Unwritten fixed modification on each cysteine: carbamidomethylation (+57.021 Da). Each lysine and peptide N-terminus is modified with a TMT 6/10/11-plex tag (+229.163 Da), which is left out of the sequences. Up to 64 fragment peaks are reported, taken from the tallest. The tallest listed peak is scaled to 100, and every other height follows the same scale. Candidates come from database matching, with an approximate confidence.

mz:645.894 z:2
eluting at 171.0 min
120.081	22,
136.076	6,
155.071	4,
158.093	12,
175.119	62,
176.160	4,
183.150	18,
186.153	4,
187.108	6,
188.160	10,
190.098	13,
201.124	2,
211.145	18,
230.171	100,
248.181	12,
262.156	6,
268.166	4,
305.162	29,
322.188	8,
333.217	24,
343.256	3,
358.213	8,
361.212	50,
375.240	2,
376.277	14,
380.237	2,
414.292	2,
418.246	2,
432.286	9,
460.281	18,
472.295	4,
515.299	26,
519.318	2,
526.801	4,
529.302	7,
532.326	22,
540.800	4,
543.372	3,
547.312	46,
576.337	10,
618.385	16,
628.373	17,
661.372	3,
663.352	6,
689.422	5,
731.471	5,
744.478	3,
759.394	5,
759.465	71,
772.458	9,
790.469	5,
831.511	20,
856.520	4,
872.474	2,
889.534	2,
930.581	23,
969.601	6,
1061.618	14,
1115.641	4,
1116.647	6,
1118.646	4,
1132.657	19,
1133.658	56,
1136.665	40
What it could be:
- MVSVLPIFR, near certain, 99%
Mods: only the fixed ones
Molecular formula: C58[13C]4H104N13[15N]O13S
Monoisotopic mass: 1289.7733 Da
Share of listed intensity explained: 67%
Backbone bonds with an ion: 7 of 8
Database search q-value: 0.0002
Source protein: NHL repeat-containing protein 2 (NHLRC2, Q8NBF2)
Location: 565-573
Assignments: 120.081 [imm(F)] | 158.093 [y(1)-NH3] | 175.119 [y(1)] | 183.150 [int(LP-CO)] | 187.108 [int(VS)] | 211.145 [int(LP)] | 230.171 [tag ion] | 305.162 [y(2)-NH3] | 322.188 [y(2)] | 333.217 [a(1)] | 358.213 [int(PIF)] | 361.212 [b(1)] | 418.246 [y(3)-NH3] | 432.286 [a(2)] | 460.281 [b(2)] | 515.299 [y(4)-NH3] | 519.318 [a(3)] | 529.302 [b(3)-H2O] | 532.326 [y(4)] | 547.312 [b(3)] | 628.373 [b(4)-H2O] | 731.471 [a(5)] | 744.478 [y(6)] | 759.465 [b(5)] | 831.511 [y(7)] | 856.520 [b(6)] | 930.581 [y(8)] | 969.601 [b(7)]

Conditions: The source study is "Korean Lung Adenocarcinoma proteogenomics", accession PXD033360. Source species: Homo sapiens. The sample: material: lung tissue; clinical group: never-smoker lung adenocarcinoma without EGFR or ALK alteration; extract: tryptic peptides, high-pH reversed-phase fraction, global proteome; fraction: 9. Proteins were subjected to digestion with trypsin. Precursors were fragmented using HCD; instrument: Q Exactive.